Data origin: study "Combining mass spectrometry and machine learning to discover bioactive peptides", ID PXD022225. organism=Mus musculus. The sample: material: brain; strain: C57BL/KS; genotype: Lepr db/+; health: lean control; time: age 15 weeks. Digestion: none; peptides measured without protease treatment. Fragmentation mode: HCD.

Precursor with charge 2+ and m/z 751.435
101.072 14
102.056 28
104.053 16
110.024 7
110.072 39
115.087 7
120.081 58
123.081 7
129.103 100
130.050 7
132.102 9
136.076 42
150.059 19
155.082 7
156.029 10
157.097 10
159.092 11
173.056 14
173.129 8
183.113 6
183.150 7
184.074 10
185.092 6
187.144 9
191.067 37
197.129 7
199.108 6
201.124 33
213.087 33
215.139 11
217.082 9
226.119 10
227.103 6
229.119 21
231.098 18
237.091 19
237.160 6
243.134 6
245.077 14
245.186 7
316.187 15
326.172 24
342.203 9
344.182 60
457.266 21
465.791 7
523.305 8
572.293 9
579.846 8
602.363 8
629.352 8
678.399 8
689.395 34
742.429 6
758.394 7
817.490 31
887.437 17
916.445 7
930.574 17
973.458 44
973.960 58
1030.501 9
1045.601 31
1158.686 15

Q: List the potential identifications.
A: (ac)-STLLDIKSSVLRQ
Certainty: confident, 99%

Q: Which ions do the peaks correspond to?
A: {"101.072": "immonium Q", "102.056": "a1", "130.050": "b1", "213.087": "b2-H2O", "231.098": "b2", "316.187": "a3", "326.172": "b3-H2O", "342.203": "int LLD", "344.182": "b3", "457.266": "b4", "465.791": "y8²⁺", "523.305": "y9²⁺", "572.293": "b5", "579.846": "y10²⁺", "602.363": "y5", "678.399": "b12²⁺", "689.395": "y6", "742.429": "parent-H2O²⁺", "817.490": "y7", "930.574": "y8", "1045.601": "y9", "1158.686": "y10"}

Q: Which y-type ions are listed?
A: y5, y6, y7, y8, y9 and y10.

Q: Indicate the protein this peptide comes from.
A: BAI1-associated protein 3 (Baiap3, Q80TT2), residues 2 to 14.

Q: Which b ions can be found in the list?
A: b1, b2, b3, b4, b5 and b12.

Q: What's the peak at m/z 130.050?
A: You are looking at b1 at m/z 130.050, which corresponds to the first residue (S), charge 1+.